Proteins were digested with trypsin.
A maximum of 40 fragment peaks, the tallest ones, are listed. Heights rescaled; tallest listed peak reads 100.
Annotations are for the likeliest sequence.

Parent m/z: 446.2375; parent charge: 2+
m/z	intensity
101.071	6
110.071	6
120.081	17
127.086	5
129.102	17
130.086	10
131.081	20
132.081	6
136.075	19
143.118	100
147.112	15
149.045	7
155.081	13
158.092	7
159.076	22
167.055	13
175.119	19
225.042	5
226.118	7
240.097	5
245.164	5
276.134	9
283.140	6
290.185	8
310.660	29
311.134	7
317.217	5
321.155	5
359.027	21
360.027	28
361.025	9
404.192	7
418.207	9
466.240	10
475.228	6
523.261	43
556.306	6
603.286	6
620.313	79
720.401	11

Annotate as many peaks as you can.
y1+ (175.119), y4+ (466.240), y5+ (523.261), y6+ (620.313), y6++ (310.660), b2+ (159.076), y1-NH3+ (158.092), y2-NH3+ (321.155), y6-NH3+ (603.286), a2+ (131.081), int PG-CO (127.086), int PG (155.081), int PGA (226.118), int PGAG (283.140), immonium Y (136.075)

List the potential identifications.
SAIPGAGYR, firm

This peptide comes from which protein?
Alpha-1-macroglobulin (A1m, Q63041), residues 710 to 718; number of other genes with the same peptide: 1.

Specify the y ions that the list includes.
y1, y4, y5 and y6.

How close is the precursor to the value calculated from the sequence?
The calculated m/z is 446.2378, so the error is -0.6 ppm.

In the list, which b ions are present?
b2.